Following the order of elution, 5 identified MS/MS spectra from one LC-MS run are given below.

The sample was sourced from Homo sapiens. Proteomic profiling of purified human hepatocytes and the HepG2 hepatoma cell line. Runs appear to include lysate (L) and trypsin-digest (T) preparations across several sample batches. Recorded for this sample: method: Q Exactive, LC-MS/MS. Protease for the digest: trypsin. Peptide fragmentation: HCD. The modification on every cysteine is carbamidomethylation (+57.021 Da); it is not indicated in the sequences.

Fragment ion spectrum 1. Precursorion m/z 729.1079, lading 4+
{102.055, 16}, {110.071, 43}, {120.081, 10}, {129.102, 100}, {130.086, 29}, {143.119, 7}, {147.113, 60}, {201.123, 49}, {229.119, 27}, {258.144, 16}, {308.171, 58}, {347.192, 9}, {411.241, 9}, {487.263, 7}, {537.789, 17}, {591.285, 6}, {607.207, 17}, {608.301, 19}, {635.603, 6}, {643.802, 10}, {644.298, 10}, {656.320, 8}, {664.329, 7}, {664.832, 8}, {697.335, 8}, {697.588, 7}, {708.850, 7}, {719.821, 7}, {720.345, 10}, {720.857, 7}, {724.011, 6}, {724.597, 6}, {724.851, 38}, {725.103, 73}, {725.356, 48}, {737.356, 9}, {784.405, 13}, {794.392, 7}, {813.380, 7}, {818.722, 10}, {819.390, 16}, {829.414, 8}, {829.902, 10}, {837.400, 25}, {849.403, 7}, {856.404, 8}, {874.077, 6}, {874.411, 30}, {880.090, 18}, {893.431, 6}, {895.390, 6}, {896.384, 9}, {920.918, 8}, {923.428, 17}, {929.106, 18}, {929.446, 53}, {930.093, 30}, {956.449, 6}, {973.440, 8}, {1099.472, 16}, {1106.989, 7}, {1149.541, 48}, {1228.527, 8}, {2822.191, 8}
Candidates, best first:
#1 KFQGIKHECQANGPEDLNRACIAEK (prob. 0.90)
Precursor error: +0.1 ppm
Order taken from the database: F2-Q3, G4-E8, N12-D16, L17-C21
Peak assignments:
y1 +K 147.113
y3 +AE 347.192
y9^2+ 537.789
y15^2+ 829.414
y16^2+ +Q 893.431
y17^2+ +C 973.440
y22^3+ 837.400
y24^3+ +FQ 929.106
b11^2+ 664.329
b21^3+ 818.722
b22^3+ +I 856.404
b23^3+ +A 880.090
y1-H2O 129.102
y1-NH3 130.086
y2-H2O 258.144
b7-H2O^2+ 411.241
p-H2O^4+ 724.597
p-NH3^4+ 724.851
internal-PEDLNR 725.356
imm(E) 102.055
imm(H) 110.071
imm(F) 120.081
b11^2+ isotope 664.832
p-NH3^4+ isotope 725.103
y24^3+ isotope 929.446

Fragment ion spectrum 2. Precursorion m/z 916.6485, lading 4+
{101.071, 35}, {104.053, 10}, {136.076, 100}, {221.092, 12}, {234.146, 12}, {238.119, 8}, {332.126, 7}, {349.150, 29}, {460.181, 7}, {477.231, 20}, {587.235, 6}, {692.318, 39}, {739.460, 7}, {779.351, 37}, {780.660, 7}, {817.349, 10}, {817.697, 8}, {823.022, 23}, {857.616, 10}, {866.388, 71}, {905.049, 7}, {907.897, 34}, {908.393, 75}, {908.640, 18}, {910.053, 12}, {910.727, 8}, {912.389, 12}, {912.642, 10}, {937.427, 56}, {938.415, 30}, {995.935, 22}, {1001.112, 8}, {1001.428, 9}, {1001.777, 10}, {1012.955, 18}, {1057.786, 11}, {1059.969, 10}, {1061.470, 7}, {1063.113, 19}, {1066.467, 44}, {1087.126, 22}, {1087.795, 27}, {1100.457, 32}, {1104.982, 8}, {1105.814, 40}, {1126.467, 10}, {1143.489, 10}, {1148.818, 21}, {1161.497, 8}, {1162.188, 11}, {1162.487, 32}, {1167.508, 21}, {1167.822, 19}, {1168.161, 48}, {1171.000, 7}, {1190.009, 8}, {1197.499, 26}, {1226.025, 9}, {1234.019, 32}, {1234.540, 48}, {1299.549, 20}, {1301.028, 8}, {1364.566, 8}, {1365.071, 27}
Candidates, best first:
#1 YGQGAGEGSTREWASRCGIGQEEMEASSSQDQSK (prob. 0.90)
Precursor error: +1.4 ppm
Order taken from the database: G4-E7, G8-T10, R11-Q21, S29-Q30, D31-Q32, S33-K34
Peak assignments:
y2 +SK 234.146
y4 +DQ 477.231
y6 +SQ 692.318
y7 +S 779.351
y8 +S 866.388
y9 +A 937.427
y10 +E 1066.467
y11 +M 1197.499
y27^3+ 1001.112
y31^3+ 1105.814
y33^3+ +GQ 1167.508
b2 +YG 221.092
b3 +Q 349.150
b10 908.393
b21^2+ 1104.982
b23^2+ +EE 1234.019
b23^3+ 823.022
b24^2+ +M 1299.549
b30^3+ 1063.113
b3-NH3 332.126
b5-NH3 460.181
p-NH3^4+ 912.389
imm(Q) 101.071
imm(M) 104.053
imm(Y) 136.076
p-NH3^4+ isotope 912.642

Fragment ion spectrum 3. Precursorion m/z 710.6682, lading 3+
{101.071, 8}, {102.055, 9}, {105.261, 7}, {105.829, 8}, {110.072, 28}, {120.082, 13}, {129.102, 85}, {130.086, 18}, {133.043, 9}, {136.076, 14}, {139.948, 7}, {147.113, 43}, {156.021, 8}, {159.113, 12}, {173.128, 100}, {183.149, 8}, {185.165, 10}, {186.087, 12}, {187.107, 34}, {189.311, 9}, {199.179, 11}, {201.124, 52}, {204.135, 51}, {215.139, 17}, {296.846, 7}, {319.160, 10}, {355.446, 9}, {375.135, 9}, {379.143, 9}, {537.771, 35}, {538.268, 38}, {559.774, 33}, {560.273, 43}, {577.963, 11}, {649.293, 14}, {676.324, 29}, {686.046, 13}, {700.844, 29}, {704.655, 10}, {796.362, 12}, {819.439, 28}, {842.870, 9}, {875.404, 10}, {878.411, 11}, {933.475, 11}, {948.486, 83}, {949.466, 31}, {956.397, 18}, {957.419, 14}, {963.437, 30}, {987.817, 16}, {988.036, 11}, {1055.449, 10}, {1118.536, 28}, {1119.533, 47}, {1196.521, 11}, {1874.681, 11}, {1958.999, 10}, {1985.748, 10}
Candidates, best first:
#1 ANSTRTWKEVCFACVDGK selected as M+1 (prob. 0.90)
Order taken from the database: A1-N2, S3-T4, R5-E9, A13-V15
Peak assignments:
y1 +K 147.113
y2 +G 204.135
y3 +D 319.160
y6 +ACV 649.293
y7 +F 796.362
y8 +C 956.397
y9 +V 1055.449
y14^2+ 878.411
b2 +AN 186.087
b9^2+ 537.771
b16^2+ 963.437
y1-H2O 129.102
y1-NH3 130.086
y2-NH3 187.107
p-NH3^3+ 704.655
internal-CVD 375.135
internal-CFA 379.143
imm(E) 102.055
imm(F) 120.082
imm(C(cam)) 133.043
b9^2+ isotope 538.268

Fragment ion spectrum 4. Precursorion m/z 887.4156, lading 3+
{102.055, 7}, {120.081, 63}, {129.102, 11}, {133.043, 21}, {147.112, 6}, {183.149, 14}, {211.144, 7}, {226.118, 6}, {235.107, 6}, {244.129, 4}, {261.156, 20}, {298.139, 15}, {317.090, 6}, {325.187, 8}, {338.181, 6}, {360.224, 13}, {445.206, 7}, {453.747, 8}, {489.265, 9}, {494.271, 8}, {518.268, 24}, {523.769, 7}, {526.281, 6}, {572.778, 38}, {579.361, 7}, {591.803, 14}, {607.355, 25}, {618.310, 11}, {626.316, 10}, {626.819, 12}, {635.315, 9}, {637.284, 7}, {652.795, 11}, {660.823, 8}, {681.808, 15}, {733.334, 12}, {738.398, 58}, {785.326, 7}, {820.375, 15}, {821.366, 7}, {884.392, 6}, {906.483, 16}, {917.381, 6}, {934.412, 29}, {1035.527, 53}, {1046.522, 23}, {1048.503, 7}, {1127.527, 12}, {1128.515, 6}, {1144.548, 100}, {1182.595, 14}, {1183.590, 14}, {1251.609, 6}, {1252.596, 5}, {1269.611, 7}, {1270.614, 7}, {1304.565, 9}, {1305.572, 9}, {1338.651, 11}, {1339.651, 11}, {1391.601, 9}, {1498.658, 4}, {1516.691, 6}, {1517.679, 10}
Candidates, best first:
#1 (+42.01)-VKSHIMPAEFSSCPLNSDEEVNK (prob. 0.99)
Precursor error: -0.3 ppm
Order taken from the database: V1-H4, P7-A8, P14-L15
Peak assignments:
y1 +K 147.112
y2 +N 261.156
y3 +V 360.224
y4 +E 489.265
y5 +E 618.310
y6 +D 733.334
y7 +S 820.375
y8 +N 934.412
y10 +PL 1144.548
y10^2+ 572.778
y11 +C 1304.565
y11^2+ 652.795
y12 +S 1391.601
b4 494.271
b5 +I 607.355
b6 +M 738.398
b8 +PA 906.483
b8^2+ 453.747
b9 +E 1035.527
b9^2+ 518.268
b10 +F 1182.595
b10^2+ 591.803
b11 +S 1269.611
b11^2+ 635.315
b13 +SC 1516.691
y1-H2O 129.102
y2-NH3 244.129
y8-NH3 917.381
y10-NH3 1127.527
b11-H2O 1251.609
b11-NH3 1252.596
b11-H2O^2+ 626.316
b12-H2O 1338.651
b12-NH3 1339.651
a5 579.361
internal-PL-CO 183.149
internal-PL 211.144
internal-FS 235.107
internal-PAE 298.139
internal-PLN 325.187
internal-SHI 338.181
internal-PAEF 445.206
imm(E) 102.055
imm(F) 120.081
imm(C(cam)) 133.043
b11-H2O^2+ isotope 626.819
b10 isotope 1183.590
b11 isotope 1270.614
y11 isotope 1305.572

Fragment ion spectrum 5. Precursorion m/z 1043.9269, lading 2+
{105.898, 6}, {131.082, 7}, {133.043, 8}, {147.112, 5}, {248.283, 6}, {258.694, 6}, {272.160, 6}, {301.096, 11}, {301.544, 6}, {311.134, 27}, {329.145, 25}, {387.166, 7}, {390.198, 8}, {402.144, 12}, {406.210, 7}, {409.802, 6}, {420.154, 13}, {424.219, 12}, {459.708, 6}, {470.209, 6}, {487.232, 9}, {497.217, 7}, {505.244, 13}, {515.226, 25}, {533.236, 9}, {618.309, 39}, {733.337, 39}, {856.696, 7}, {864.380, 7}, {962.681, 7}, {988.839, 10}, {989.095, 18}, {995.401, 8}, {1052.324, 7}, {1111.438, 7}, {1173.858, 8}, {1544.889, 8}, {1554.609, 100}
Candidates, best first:
#1 GTCTLPSMEDMMN(+0.98)DINEK (prob. 0.90)
Precursor error: +1.4 ppm
Order taken from the database: G1-T4, P6-D10, D14-I15, N16-E17
Peak assignments:
y1 +K 147.112
y3 +NE 390.198
y5 +DI 618.309
y6 +N(+0.98) 733.337
y7 +M 864.380
y8 +M 995.401
y13 1554.609
b4 420.154
b5 +L 533.236
b3-H2O 301.096
b4-H2O 402.144
b5-H2O 515.226
a2 131.082
a5 505.244
imm(C(cam)) 133.043